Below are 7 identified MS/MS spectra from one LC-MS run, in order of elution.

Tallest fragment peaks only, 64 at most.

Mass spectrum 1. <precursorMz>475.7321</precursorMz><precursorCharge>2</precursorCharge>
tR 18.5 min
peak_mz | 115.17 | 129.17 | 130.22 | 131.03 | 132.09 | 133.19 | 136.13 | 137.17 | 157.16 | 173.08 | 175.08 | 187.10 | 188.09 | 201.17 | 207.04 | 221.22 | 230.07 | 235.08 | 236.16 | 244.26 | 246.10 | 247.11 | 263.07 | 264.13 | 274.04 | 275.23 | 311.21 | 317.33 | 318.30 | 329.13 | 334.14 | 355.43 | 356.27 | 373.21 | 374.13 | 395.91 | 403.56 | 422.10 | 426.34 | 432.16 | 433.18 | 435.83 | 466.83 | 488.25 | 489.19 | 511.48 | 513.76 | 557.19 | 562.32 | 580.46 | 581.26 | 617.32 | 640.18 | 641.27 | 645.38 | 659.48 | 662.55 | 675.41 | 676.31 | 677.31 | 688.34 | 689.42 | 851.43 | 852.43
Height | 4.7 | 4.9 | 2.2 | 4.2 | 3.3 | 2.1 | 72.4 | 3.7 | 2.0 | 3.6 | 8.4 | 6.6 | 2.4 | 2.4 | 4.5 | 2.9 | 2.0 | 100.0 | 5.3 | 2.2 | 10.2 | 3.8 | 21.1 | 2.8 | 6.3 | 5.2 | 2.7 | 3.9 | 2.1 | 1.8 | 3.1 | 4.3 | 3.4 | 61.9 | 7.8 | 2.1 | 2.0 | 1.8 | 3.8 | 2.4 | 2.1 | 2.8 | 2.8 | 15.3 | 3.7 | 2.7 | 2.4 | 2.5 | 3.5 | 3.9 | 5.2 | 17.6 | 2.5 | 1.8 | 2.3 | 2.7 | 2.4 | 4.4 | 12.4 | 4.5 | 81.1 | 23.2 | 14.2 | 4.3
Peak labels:
m/z 136.13: imm(Y)
m/z 157.16: y1-H2O
m/z 175.08: y1
m/z 235.08: a2
m/z 246.10: b2-NH3
m/z 263.07: b2
m/z 334.14: b3
m/z 373.21: y3
m/z 374.13: y3 iso1
m/z 488.25: y4
m/z 489.19: y4 iso1
m/z 617.32: y5
m/z 675.41: b6
m/z 688.34: y6
m/z 689.42: y6 iso1
m/z 851.43: y7
m/z 852.43: y7 iso1
Proposed peptide: VYAEDPTR (secure)
Modifications: none
Calculated mass: 949.4505 Da
Precursor error: -0.9 ppm
Intensity explained: 74%
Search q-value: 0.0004
Measured neutral mass: 949.450 Da

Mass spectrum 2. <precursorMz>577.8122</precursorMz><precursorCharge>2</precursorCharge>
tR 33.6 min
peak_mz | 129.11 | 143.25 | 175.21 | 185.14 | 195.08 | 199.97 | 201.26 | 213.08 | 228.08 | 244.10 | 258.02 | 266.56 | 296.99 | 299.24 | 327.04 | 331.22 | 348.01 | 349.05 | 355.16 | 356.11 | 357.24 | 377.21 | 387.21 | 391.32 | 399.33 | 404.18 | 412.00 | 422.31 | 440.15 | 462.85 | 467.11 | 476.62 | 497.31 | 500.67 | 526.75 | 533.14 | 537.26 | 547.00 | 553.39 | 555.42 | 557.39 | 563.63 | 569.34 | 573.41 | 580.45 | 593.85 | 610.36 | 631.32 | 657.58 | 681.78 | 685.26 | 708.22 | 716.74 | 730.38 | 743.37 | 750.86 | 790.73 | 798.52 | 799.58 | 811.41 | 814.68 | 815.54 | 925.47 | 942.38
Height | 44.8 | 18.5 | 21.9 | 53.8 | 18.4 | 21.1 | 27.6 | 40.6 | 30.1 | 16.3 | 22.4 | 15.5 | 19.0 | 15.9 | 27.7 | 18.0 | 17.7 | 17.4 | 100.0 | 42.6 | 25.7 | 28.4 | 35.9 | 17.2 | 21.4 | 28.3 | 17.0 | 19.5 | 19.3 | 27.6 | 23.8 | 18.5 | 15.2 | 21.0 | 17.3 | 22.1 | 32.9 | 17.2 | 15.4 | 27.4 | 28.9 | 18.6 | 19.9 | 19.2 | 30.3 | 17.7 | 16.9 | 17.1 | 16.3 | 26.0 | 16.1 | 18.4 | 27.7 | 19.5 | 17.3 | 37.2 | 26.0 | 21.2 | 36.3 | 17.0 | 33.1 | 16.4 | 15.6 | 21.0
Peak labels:
m/z 175.21: y1
m/z 185.14: a2
m/z 195.08: b2-H2O
m/z 213.08: b2
m/z 387.21: y3
m/z 557.39: y5
m/z 743.37: y7
m/z 814.68: y8
m/z 815.54: y8 iso1
m/z 925.47: y9-NH3
m/z 942.38: y9
Proposed peptide: LVQAADAVPDR (secure)
Modifications: none
Calculated mass: 1153.6091 Da
Precursor error: +0.6 ppm
Intensity explained: 19%
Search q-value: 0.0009
Measured neutral mass: 1153.610 Da

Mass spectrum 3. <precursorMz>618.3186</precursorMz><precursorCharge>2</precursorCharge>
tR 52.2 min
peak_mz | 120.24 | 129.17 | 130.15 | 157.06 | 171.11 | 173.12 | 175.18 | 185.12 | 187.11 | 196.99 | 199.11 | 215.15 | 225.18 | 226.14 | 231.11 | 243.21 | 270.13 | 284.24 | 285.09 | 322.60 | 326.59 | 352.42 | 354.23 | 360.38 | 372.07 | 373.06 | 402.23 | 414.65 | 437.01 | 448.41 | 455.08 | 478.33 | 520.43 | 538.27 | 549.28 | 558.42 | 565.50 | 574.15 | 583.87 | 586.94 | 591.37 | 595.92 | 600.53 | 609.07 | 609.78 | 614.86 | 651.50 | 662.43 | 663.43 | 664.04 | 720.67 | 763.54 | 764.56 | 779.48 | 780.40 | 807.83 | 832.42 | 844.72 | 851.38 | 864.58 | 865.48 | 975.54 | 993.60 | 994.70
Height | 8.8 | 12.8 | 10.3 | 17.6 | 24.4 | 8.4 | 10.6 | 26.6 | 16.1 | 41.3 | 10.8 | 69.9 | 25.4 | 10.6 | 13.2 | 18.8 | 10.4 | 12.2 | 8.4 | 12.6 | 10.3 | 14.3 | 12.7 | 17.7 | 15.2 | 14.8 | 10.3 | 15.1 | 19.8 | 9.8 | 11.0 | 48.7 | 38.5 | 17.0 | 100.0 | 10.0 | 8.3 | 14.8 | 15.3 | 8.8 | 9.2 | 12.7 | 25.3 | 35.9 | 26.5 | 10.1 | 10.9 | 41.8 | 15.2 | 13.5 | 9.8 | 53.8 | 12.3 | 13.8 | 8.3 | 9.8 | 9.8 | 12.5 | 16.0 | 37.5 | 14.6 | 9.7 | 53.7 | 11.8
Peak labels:
m/z 175.18: y1
m/z 215.15: a2
m/z 225.18: b2-H2O
m/z 243.21: b2
m/z 354.23: b3-H2O
m/z 478.33: y4
m/z 549.28: y5
m/z 609.07: p-H2O 2+
m/z 662.43: y6
m/z 663.43: y6 iso1
m/z 763.54: y7
m/z 764.56: y7 iso1
m/z 864.58: y8
m/z 865.48: y8 iso1
m/z 975.54: y9-H2O
m/z 993.60: y9
m/z 994.70: y9 iso1
Proposed peptide: EIETTIATMAR (secure)
Modifications: none
Calculated mass: 1234.6227 Da
Precursor error: -0.1 ppm
Intensity explained: 46%
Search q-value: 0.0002
Measured neutral mass: 1234.623 Da

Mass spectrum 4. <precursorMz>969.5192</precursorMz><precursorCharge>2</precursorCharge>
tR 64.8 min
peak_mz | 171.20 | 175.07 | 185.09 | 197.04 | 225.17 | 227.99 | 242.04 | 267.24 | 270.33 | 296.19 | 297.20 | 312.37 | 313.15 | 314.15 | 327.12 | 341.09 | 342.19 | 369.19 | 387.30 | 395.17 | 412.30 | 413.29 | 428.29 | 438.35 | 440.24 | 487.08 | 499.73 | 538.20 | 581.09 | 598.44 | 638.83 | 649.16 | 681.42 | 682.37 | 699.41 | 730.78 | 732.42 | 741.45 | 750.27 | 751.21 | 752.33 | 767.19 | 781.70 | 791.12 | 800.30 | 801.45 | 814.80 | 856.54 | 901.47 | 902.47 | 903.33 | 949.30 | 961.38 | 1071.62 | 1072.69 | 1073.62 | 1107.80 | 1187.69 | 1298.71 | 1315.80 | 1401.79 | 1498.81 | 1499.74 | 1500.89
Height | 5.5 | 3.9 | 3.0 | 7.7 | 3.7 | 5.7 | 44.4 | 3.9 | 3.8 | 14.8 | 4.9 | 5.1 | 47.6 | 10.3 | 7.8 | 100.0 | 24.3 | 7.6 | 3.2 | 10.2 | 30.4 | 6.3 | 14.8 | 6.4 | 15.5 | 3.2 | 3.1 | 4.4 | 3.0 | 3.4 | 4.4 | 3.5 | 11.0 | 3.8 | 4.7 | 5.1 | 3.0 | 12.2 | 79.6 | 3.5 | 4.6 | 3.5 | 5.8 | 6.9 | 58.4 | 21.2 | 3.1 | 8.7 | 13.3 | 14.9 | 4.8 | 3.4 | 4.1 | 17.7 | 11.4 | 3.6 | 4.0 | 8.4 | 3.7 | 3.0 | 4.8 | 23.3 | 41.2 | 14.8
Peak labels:
m/z 175.07: y1
m/z 227.99: y2-H2O
m/z 242.04: b3
m/z 313.15: a4
m/z 341.09: b4
m/z 412.30: a5
m/z 440.24: b5
m/z 487.08: y4
m/z 750.27: y14 2+
m/z 752.33: b8
m/z 800.30: y7
m/z 801.45: y7 iso1
m/z 901.47: y8
m/z 1071.62: y10
m/z 1072.69: y10 iso1
m/z 1401.79: y13
m/z 1498.81: y14
Proposed peptide: AGLVVPSQDGLTPSEQLAR (secure)
Modifications: none
Calculated mass: 1937.0218 Da
Precursor error: +1.1 ppm
Intensity explained: 59%
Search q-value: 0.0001
Measured neutral mass: 1937.024 Da

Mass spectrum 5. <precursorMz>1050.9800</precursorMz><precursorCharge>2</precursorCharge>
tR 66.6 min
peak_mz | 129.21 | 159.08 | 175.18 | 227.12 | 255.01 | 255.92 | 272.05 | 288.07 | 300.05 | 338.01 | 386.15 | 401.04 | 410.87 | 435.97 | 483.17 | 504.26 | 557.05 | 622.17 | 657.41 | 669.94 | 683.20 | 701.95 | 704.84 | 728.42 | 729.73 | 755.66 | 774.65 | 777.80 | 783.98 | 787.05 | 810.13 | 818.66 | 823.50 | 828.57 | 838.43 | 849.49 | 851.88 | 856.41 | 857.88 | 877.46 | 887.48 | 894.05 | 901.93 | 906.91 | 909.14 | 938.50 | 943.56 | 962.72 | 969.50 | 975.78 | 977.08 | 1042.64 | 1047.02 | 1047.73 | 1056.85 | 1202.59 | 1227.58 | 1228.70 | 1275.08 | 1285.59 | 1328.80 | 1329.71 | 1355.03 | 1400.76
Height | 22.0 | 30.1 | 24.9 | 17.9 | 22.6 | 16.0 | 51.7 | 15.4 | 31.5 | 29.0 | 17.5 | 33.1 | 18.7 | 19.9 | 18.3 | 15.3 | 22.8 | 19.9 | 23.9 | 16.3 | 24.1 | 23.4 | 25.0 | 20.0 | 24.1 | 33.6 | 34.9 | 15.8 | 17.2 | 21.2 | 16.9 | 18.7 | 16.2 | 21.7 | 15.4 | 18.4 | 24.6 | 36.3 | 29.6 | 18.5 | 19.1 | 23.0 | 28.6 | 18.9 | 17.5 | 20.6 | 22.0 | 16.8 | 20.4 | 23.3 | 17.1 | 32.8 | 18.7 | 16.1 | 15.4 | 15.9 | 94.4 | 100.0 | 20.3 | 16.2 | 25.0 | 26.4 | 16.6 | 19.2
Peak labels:
m/z 175.18: y1
m/z 272.05: a2
m/z 300.05: b2
m/z 338.01: y2
m/z 401.04: b3
m/z 856.41: b8-H2O
m/z 887.48: y7
m/z 1227.58: y10
Proposed peptide: WLTGEDATPENYDTAVYR (probable)
Modifications: none
Calculated mass: 2099.9436 Da
Precursor error: +0.9 ppm
Intensity explained: 20%
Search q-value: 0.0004
Measured neutral mass: 2099.945 Da

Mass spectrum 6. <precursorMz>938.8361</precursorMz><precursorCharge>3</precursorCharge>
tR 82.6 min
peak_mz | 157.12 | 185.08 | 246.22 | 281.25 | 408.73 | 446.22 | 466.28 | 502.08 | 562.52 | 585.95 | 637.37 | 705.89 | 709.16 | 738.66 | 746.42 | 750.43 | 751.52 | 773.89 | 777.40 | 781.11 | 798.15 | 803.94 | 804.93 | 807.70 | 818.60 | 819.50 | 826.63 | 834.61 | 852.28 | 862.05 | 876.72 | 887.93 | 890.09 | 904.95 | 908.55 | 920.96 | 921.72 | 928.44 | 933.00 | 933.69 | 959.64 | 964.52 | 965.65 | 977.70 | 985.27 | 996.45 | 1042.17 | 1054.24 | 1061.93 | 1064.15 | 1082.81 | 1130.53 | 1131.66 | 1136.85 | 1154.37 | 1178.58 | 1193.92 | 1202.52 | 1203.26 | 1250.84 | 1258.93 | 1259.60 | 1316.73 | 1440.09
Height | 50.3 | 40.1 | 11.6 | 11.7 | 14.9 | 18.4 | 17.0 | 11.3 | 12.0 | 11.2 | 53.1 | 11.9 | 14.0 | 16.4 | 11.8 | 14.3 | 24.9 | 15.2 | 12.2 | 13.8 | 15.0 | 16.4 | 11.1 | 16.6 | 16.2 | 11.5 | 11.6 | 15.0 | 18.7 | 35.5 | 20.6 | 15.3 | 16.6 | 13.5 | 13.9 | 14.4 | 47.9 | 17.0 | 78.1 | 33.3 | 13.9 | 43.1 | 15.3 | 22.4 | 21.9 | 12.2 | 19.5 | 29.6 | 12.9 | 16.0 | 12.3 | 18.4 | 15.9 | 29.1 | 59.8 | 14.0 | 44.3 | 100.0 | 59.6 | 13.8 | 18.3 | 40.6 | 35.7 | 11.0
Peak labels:
m/z 157.12: a2 or y1-H2O
m/z 185.08: b2
m/z 466.28: y3
m/z 637.37: y5
m/z 750.43: y6
m/z 933.00: p-H2O 3+
m/z 964.52: y8
m/z 965.65: y8 iso1
m/z 1202.52: y21 2+
m/z 1259.60: y22 2+
Proposed peptide: ALINPSLSWRPSADTQLTIIGNYQR (probable)
Modifications: none
Calculated mass: 2813.4824 Da
Precursor error: +1.4 ppm
Intensity explained: 30%
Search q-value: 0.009
Measured neutral mass: 2813.486 Da

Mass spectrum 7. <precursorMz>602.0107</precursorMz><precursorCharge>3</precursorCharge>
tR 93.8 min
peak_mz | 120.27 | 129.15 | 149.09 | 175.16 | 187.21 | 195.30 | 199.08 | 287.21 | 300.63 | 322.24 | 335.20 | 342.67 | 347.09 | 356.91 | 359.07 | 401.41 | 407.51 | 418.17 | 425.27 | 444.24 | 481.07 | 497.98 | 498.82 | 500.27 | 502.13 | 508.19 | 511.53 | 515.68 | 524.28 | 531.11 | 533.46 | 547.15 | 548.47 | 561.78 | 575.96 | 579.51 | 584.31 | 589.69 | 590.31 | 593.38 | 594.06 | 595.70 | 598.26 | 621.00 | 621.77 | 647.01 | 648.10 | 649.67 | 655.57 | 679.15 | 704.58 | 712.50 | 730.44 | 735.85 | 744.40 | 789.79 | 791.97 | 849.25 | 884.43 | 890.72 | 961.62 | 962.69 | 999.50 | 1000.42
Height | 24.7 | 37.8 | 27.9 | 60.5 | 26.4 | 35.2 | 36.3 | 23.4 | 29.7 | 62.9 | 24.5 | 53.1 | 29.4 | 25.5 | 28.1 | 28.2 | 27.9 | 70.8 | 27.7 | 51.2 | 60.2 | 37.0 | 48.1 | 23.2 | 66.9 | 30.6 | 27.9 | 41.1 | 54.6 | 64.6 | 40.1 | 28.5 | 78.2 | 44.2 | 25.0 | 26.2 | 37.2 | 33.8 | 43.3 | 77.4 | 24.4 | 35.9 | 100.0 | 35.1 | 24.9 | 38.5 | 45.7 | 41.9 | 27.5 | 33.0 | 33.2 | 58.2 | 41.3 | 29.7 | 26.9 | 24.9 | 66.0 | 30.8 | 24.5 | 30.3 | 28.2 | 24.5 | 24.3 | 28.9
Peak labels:
m/z 120.27: imm(F)
m/z 175.16: y1
m/z 347.09: y3
m/z 418.17: y4
m/z 481.07: b10 2+
m/z 531.11: y5
m/z 730.44: y7
m/z 961.62: b10
Proposed peptide: IFIM(ox)GVGVAGLQAIATAR (probable)
Modifications: oxidation on M4
Calculated mass: 1803.0077 Da
Precursor error: +1.4 ppm
Intensity explained: 15%
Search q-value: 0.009
Measured neutral mass: 1803.010 Da

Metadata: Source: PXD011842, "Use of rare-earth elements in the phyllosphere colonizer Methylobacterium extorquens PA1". The sample material stems from Methylorubrum extorquens PA1. Experimental condition: strain: PA1; material: bacterial cells; setting: in planta (Arabidopsis thaliana phyllosphere). Digestion of the proteins employed trypsin. MS instrument: Orbitrap Fusion | fragmentation: HCD. Fragment masses are of low resolution, good to about 0.5 m/z.